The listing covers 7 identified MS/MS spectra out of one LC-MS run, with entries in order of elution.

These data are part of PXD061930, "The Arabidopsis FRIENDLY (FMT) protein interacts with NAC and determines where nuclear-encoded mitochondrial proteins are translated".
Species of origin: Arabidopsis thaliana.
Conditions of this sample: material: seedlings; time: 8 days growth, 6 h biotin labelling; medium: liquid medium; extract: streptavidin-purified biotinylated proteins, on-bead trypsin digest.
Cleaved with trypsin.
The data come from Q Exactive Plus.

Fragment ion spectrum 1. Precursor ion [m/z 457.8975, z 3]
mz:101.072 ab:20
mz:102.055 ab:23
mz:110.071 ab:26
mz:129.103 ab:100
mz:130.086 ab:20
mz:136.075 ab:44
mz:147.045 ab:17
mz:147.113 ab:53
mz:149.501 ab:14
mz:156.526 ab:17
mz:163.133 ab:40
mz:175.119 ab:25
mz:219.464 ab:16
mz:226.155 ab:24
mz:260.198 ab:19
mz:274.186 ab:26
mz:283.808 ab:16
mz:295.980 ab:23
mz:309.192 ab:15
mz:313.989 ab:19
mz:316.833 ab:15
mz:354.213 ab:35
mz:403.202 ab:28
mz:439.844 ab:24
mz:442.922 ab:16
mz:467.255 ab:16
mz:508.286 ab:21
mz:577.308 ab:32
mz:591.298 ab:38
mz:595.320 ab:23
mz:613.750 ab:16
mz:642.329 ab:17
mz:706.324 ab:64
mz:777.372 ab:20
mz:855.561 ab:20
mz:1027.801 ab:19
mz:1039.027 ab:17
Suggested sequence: KPQPGSADDSEIK
Reliability: firm, 99%
Elemental formula: C57H94N16O23 | Cleavages seen: 8 of 12 | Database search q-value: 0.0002 | Source protein: Protein ESSENTIAL FOR POTEXVIRUS ACCUMULATION 1 (EXA1, Q9FMM3) | Neutral mass: 1370.671 Da
Peak identities: immonium Q (101.07); immonium E (102.06); y(1)-H2O (129.10); y(1)-NH3 (130.09); y(1) (147.11); b(2) (226.16); y(2) (260.20); b(3) (354.21); b(5) (508.29); b(6)-H2O (577.31); y(5) (591.30); b(6) (595.32); y(6) (706.32)

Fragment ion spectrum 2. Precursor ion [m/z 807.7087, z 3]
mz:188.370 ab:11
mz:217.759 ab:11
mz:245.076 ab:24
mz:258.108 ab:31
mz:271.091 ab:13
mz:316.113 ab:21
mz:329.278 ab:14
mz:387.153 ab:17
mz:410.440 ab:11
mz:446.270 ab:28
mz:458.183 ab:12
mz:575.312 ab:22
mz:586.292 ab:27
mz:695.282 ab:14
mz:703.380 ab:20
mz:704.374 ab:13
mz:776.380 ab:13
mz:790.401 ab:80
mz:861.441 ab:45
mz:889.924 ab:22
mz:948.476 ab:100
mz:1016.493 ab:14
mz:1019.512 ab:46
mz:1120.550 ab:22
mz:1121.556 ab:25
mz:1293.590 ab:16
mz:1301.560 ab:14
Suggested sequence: AADEAGQKDKDGDTASASQETVAR
Reliability: firm, 99%
Elemental formula: C95H157N31O43 | Cleavages seen: 12 of 23 | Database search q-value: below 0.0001 | Neutral mass: 2420.104 Da
Peak identities: int DE (245.08); b(3) (258.11); int ADE (316.11); b(4) (387.15); y(4) (446.27); b(5) (458.18); y(5) (575.31); y(6) (703.38); y(7) (790.40); y(8) (861.44); y(17) 2+ (889.92); y(9) (948.48); y(10) (1019.51); y(11) (1120.55); y(11) iso1 (1121.56); b(13) (1301.56)

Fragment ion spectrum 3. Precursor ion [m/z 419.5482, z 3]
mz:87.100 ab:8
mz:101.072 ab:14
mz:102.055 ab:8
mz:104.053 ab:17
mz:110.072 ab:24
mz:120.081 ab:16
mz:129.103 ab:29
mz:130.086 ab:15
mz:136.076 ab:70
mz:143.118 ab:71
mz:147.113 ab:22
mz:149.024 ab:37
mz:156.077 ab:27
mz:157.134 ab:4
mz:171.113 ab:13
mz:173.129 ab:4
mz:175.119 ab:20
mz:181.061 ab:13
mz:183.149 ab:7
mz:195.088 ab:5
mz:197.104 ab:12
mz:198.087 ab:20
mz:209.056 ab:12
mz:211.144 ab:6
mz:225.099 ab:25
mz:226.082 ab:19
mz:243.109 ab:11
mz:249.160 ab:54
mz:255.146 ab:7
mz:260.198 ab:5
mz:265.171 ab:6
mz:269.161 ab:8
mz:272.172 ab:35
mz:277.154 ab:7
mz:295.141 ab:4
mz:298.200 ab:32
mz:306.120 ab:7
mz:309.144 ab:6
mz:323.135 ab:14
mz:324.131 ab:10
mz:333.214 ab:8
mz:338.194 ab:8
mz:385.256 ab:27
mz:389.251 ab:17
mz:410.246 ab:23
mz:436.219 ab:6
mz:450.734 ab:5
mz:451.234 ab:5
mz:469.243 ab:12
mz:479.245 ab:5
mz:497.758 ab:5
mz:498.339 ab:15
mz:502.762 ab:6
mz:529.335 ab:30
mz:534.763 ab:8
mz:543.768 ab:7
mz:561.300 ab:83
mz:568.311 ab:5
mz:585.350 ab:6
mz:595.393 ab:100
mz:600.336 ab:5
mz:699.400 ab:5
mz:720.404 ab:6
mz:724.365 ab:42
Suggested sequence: GLEGHVM[Oxidation]EQLK
Reliability: firm, 99%
Elemental formula: C53H89N15O18S | Cleavages seen: 5 of 10 | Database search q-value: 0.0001 | Neutral mass: 1255.623 Da
Peak identities: immonium Q (101.07); immonium E (102.06); immonium M (104.05); immonium H (110.07); y(1)-H2O (129.10); y(1)-NH3 (130.09); a(2) (143.12); y(1) (147.11); b(2) (171.11); y(2) (260.20); y(7) 2+ (450.73); y(7) 2+ iso1 (451.23); y(8) 2+ (479.25); y(9)-H2O 2+ (534.76); y(9) 2+ (543.77); y(5)-CH4SO (600.34); y(6)-CH4SO (699.40)

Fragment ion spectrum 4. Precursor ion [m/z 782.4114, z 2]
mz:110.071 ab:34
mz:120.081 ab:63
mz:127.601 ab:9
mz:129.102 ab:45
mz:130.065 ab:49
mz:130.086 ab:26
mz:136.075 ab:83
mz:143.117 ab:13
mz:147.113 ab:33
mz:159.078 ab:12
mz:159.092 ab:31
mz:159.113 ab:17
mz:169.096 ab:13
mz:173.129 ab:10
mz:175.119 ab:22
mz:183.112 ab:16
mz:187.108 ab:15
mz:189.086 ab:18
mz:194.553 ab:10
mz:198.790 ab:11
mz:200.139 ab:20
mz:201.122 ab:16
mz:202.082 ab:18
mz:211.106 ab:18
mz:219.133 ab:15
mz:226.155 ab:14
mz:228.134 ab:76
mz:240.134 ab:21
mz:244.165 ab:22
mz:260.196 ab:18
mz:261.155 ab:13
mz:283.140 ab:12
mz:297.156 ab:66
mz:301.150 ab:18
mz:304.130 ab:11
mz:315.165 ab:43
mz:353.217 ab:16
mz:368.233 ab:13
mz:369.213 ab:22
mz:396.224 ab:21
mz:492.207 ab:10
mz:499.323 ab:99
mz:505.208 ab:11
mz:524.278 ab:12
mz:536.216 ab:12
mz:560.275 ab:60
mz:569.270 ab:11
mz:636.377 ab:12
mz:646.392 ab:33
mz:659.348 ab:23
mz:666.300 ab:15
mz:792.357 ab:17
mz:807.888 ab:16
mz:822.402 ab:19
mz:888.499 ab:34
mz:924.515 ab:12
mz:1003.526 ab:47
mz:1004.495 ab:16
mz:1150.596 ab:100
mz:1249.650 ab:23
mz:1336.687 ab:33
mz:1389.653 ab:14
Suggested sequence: INSVFDNQFPAAIK
Reliability: firm, 99%
Elemental formula: C72H110N18O21 | Cleavages seen: 9 of 13 | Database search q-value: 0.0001 | Neutral mass: 1562.808 Da
Peak identities: immonium F (120.08); y(1)-H2O (129.10); y(1)-NH3 (130.09); y(1) (147.11); int SV-CO (159.11); int PA (169.10); int SV (187.11); a(2) (200.14); int NS (202.08); b(2)-NH3 (211.11); b(2) (228.13); int PAA (240.13); y(2) (260.20); int NSV-H2O (283.14); b(3)-H2O (297.16); int NSV (301.15); b(3) (315.17); int PAAI (353.22); b(4)-H2O (396.22); y(5) (499.32); y(6) (646.39); y(8) (888.50); y(9) (1003.53); y(10) (1150.60); y(11) (1249.65); y(12) (1336.69)

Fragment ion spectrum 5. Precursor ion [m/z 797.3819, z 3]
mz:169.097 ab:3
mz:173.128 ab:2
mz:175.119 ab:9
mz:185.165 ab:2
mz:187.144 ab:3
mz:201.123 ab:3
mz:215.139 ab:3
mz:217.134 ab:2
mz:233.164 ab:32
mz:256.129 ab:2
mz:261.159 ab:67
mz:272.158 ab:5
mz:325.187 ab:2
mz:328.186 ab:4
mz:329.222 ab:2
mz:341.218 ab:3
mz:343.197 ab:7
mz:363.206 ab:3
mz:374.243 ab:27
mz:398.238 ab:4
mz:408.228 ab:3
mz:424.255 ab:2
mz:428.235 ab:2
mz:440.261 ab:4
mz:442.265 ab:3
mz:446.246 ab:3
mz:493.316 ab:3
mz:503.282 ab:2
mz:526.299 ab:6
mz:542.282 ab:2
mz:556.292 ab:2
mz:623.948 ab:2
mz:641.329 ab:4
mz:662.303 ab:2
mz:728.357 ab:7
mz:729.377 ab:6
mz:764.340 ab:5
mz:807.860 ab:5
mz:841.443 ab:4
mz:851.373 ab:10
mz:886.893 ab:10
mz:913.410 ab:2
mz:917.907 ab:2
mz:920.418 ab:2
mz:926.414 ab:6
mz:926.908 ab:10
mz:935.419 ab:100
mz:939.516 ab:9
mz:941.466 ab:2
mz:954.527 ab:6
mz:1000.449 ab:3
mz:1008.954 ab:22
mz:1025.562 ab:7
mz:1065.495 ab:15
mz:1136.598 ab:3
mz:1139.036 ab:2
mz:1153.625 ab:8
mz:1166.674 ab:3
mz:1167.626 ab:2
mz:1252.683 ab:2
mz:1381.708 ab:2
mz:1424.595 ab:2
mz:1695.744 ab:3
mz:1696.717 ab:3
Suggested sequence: LFLFPASSGFGSQSSTQSDRDR
Reliability: firm, 99%
Elemental formula: C103H156N30O36 | Cleavages seen: 11 of 21 | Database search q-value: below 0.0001 | Neutral mass: 2389.124 Da
Peak identities: int PA (169.10); y(1) (175.12); a(2) (233.16); int PAS (256.13); b(2) (261.16); b(3) (374.24); int FLF (408.23); y(3)-H2O (428.24); y(3) (446.25); y(12) 2+ (662.30); y(14) 2+ (764.34); y(15) 2+ (807.86); y(16) 2+ (851.37); y(17) 2+ (886.89); y(18)-H2O 2+ (926.41); y(18)-NH3 2+ (926.91); y(18) 2+ (935.42); y(19)-NH3 2+ (1000.45); y(19) 2+ (1008.95); y(20) 2+ (1065.50); y(21) 2+ (1139.04)

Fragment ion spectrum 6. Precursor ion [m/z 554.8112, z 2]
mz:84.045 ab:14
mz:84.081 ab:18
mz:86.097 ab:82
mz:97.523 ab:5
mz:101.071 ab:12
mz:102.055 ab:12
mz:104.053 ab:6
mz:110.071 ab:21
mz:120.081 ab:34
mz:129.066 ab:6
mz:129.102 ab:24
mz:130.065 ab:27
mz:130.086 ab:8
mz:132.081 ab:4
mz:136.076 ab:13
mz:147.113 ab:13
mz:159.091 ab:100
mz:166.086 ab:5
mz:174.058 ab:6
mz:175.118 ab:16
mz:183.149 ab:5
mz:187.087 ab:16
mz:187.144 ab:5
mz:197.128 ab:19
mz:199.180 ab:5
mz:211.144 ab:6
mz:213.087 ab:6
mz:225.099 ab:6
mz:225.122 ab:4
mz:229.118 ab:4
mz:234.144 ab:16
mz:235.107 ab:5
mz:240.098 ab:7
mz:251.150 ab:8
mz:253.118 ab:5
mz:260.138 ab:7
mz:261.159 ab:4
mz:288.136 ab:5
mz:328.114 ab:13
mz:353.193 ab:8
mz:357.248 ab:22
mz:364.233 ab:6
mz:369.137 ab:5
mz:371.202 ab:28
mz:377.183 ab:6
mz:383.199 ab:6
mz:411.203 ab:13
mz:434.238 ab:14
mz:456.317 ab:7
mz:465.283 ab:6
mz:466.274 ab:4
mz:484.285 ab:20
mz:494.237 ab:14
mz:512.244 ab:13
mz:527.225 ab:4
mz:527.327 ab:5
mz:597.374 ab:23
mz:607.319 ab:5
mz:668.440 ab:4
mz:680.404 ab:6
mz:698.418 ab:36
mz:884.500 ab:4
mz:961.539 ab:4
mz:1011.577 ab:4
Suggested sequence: [Gln->pyro-Glu]-QLWTLIHSK
Reliability: firm, 99%
Elemental formula: C53H81N13O13 | Cleavages seen: 7 of 8 | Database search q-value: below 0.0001 | Neutral mass: 1107.608 Da
Peak identities: a(1) (84.05); immonium K-NH3 (84.08); immonium L/I (86.10); immonium Q (101.07); immonium H (110.07); y(1)-H2O (129.10); y(1)-NH3 (130.09); y(1) (147.11); immonium W (159.09); a(2) (197.13); int HS (225.10); b(2) (225.12); y(2) (234.14); int IH (251.15); int WT-CO (260.14); int WT (288.14); y(3)-H2O (353.19); int LIH (364.23); y(3) (371.20); b(3) (411.20); y(7)-NH3 2+ (434.24); int TLIH (465.28); y(4)-H2O (466.27); y(4) (484.29); b(4)-H2O (494.24); b(4) (512.24); y(5) (597.37); b(5)-H2O (607.32); y(6)-H2O (680.40); y(6) (698.42); y(7) (884.50)

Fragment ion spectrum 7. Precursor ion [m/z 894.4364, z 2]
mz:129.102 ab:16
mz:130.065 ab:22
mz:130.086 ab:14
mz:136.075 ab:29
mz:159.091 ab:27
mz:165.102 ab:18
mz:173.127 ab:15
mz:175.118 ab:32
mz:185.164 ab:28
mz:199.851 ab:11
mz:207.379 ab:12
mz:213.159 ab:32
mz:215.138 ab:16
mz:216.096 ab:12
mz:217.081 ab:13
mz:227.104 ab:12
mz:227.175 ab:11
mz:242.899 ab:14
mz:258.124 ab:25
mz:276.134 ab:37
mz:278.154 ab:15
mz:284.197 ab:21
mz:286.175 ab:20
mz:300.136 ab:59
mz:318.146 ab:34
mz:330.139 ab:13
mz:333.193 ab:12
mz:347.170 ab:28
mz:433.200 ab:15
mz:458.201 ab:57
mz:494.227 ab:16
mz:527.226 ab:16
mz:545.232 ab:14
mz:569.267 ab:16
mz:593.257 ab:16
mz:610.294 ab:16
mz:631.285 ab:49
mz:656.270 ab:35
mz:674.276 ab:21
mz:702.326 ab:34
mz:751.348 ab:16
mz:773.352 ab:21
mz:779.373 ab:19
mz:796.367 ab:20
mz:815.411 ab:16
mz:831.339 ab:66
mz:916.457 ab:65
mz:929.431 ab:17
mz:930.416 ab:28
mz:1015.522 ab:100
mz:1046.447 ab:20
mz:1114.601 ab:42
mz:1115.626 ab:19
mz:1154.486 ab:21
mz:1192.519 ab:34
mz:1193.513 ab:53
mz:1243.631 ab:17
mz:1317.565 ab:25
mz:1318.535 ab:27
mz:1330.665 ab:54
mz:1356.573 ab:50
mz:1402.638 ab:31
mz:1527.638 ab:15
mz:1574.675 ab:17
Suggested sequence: [Gln->pyro-Glu]-QAFQSEVVTLAHSEMK
Reliability: firm, 99%
Elemental formula: C78H122N20O26S | Cleavages seen: 11 of 15 | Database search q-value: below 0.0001 | Neutral mass: 1786.858 Da
Peak identities: y(1)-H2O (129.10); y(1)-NH3 (130.09); y(2) (278.15); int TLA (286.18); b(3) (330.14); int AFQ (347.17); b(4) (458.20); y(4) (494.23); b(5)-H2O (527.23); b(5) (545.23); y(5) (631.29); b(6)-H2O (656.27); b(6) (674.28); y(6) (702.33); b(7) (773.35); y(7) (815.41); y(8) (916.46); y(9) (1015.52); y(10) (1114.60); y(11) (1243.63); y(12) (1330.67)